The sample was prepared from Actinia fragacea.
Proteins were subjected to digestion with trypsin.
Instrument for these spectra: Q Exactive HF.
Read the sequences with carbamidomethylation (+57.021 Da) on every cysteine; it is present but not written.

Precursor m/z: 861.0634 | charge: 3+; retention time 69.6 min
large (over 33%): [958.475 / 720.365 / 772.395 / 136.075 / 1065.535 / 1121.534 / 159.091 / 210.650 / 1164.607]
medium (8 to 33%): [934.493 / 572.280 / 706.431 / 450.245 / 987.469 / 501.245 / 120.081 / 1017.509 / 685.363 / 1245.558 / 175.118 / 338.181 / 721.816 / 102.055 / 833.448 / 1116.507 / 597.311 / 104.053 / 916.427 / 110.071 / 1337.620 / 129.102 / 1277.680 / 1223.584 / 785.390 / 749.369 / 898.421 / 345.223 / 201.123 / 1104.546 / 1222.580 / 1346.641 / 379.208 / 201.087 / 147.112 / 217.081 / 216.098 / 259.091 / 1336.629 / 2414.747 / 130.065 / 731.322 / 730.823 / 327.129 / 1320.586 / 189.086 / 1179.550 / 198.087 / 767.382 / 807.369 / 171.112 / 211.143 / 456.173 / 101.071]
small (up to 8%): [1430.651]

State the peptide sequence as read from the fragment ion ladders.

In neutral form, the 3+ precursor at m/z 861.0634 has a mass of 2580.168 Da.

The y ladder begins at 19.018 (water plus a proton) and is read from the C-terminus:
y1 175.118: +156.100 = R
y2 338.181: +163.063 = Y
y3 501.245: +163.064 = Y
y4 572.280: +71.035 = A
y5 685.363: +113.083 = L/I
y6 772.395: +87.032 = S
y7 958.475: +186.080 = W
y8 1121.534: +163.059 = Y
y9 1222.580: +101.046 = T
y10 1336.629: +114.049 = N
Mass difference, last y ion to MH+: 1244.55 = residues not identified by this step

Start at 1.007 (a proton) and follow the b series from the N-terminus:
b2 171.112: +170.105 = possibly A + V, or G + L/I (order not shown)
b4 379.208: +208.096 = possibly A + H (order not shown)
b5 450.245: +71.037 = A
b6 597.311: +147.066 = F
b8 785.390: +188.079 = possibly G + M, or S + T (order not shown)
b9 916.427: +131.037 = M
b10 987.469: +71.042 = A
b11 1116.507: +129.038 = E
b12 1245.558: +129.051 = E

Putting the steps together: {170.105}{208.096}AF{188.079}MAEENTYWSLAYYR. This is not a full sequence. Leu and Ile weigh the same, so both are written L.

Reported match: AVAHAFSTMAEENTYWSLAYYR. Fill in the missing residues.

170.105 Da is AV, whose residues add up to 170.106.
208.096 Da is AH, whose residues add up to 208.096.
188.079 Da is ST, whose residues add up to 188.080.
The peptide's calculated mass is 2580.174 Da.

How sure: 0.99
Fragment assignments: [(102.06, "E immonium"), (104.05, "M immonium"), (110.07, "H immonium"), (120.08, "F immonium"), (136.08, "Y immonium"), (159.09, "W immonium"), (171.11, "b(2)"), (175.12, "y(1)"), (189.09, "internal ST"), (198.09, "internal NT-H2O"), (201.09, "internal AE"), (201.12, "internal SL"), (216.10, "internal NT"), (259.09, "internal EE"), (338.18, "y(2)"), (379.21, "b(4)"), (450.25, "b(5)"), (501.25, "y(3)"), (572.28, "y(4)"), (597.31, "b(6)"), (685.36, "y(5)"), (721.82, "b(14)-H2O^2"), (730.82, "b(14)^2"), (731.32, "b(14)^2 M+1"), (767.38, "b(8)-H2O"), (772.40, "y(6)"), (785.39, "b(8)"), (898.42, "b(9)-H2O"), (916.43, "b(9)"), (958.48, "y(7)"), (987.47, "b(10)"), (1116.51, "b(11)"), (1121.53, "y(8)"), (1222.58, "y(9)"), (1223.58, "y(9) M+1"), (1245.56, "b(12)"), (1336.63, "y(10)")]